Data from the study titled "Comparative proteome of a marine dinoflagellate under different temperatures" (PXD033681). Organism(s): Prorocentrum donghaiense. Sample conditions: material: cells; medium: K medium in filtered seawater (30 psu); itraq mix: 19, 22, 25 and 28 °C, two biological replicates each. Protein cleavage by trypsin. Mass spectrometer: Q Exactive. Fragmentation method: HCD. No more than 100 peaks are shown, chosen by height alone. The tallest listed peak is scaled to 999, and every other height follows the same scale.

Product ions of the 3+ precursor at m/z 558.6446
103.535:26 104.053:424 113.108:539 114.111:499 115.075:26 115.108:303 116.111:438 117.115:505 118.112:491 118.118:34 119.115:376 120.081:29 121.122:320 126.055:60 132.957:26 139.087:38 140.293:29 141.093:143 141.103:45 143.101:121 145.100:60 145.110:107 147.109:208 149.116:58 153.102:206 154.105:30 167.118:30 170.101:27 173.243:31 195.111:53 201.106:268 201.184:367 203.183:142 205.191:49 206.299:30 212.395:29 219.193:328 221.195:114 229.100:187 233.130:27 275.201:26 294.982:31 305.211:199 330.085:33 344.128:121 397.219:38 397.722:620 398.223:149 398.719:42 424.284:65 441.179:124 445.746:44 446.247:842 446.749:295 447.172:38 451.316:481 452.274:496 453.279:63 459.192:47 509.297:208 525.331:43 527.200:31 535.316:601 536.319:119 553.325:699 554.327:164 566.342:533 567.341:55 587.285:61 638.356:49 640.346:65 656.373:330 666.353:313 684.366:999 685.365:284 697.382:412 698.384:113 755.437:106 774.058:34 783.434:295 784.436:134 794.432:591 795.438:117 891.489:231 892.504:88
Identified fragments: y1+ (451.316), y2+ (566.342), y3+ (697.382), y4+ (794.432), y4++ (397.722), y5+ (891.489), y5++ (446.247), b1+ (452.274), b2+ (553.325), b3+ (684.366), b4+ (783.434), b2-H2O+ (535.316), b3-H2O+ (666.353), a1+ (424.284), a2+ (525.331), a3+ (656.373), a4+ (755.437), int PP-CO (167.118), int PP (195.111), int PM-CO (201.106), int PM (229.100), int PMD (344.128), int PPMD (441.179), imm M (104.053), tag ion (305.211), reporter ion (113.108), reporter ion (114.111), reporter ion (115.108), reporter ion (116.111), reporter ion (117.115), reporter ion (118.112), reporter ion (118.118), reporter ion (119.115), reporter ion (121.122), y4++ isotope (398.223), y5++ isotope (446.749), b1+ isotope (453.279), b2-H2O+ isotope (536.319), b2+ isotope (554.327), y2+ isotope (567.341), b3+ isotope (685.365), y3+ isotope (698.384), b4+ isotope (784.436), y4+ isotope (795.438)
Shortlist: {"[iTRAQ8plex]-FTMVPPMDK[iTRAQ8plex]": "very strong, 99%"}
Elemental formula: C62[13C]14H124N16[15N]2O19S2
Explained intensity: 82%
Order not shown by the fragments: none